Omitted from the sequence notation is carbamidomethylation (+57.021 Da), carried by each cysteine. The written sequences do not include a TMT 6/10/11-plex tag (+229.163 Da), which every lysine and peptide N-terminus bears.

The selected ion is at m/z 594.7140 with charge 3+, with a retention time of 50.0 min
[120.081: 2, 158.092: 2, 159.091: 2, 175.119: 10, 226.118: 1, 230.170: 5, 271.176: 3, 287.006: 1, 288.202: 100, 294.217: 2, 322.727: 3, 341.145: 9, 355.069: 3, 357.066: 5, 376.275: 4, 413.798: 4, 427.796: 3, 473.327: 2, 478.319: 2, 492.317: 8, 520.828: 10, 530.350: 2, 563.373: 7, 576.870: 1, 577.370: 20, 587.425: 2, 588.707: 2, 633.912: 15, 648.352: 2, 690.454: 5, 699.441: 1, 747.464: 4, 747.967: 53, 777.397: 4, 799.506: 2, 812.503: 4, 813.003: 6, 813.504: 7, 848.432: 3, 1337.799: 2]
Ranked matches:
1) KGPLEGIILDLR (prob. 0.99)
Molecular formula: C76[13C]8H146N18[15N]2O21; Error: +1.2 ppm; Matched intensity: 75%; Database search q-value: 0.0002; Residues whose order the peaks leave open: P3-L4
Peak annotations:
175.119 → y1 +R
288.202 → y2 +L
799.506 → y7
587.425 → b1 +K
294.217 → b1^2
322.727 → b2^2 +G
427.796 → b4^2 +PL
492.317 → b5^2 +E
520.828 → b6^2 +G
577.370 → b7^2 +I
633.912 → b8^2 +I
690.454 → b9^2 +L
747.967 → b10^2 +D
158.092 → y1-17
271.176 → y2-17
588.707 → p-18^3
230.170 → intact tag

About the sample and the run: The sample originates from Oceanidesulfovibrio marinus. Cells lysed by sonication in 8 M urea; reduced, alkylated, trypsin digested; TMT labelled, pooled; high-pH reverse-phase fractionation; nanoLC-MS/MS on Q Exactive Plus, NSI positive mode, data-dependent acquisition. Experimental condition: run type: fraction series; strain: CS1; material: cells. Enzymatic digestion was performed using trypsin. Which instrument and fragmentation? Q Exactive Plus and HCD.